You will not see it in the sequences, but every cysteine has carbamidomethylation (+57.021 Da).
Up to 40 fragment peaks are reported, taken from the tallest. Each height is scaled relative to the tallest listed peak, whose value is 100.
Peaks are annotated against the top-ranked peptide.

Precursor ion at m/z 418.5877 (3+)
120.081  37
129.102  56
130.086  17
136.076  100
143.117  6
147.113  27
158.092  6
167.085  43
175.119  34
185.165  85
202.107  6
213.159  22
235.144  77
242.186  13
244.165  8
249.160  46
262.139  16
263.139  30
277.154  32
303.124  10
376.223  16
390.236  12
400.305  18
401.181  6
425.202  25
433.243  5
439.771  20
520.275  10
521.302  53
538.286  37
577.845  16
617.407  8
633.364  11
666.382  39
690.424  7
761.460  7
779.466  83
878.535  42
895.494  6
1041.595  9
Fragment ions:
147.113 y1
262.139 y2
425.202 y3
538.286 y4
666.382 y5
779.466 y6
390.236 y6++
878.535 y7
439.771 y7++
1041.595 y8
521.302 y8++
577.845 y9++
213.159 b2
376.223 b3
129.102 y1-H2O
130.086 y1-NH3
520.275 y4-H2O
761.460 y6-H2O
185.165 a2
235.144 internal YV-CO
242.186 internal LK
249.160 internal LY-CO
263.139 internal YV
277.154 internal LY
136.076 Imm-Y
Call: VLYVLKLYDK
Match confidence: confident, 99%
PTMs: none
Formula: C62H100N12O15
Matched intensity: 81%
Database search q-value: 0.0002
Source protein: Acyl carrier protein, mitochondrial (NDUFAB1, O14561)
Residues: 83-92
Measured neutral mass: 1252.741 Da

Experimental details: This sample is of Homo sapiens origin. Cleavage enzyme: trypsin. The fragmentation method was HCD, and the measurements were made on Orbitrap Fusion Lumos.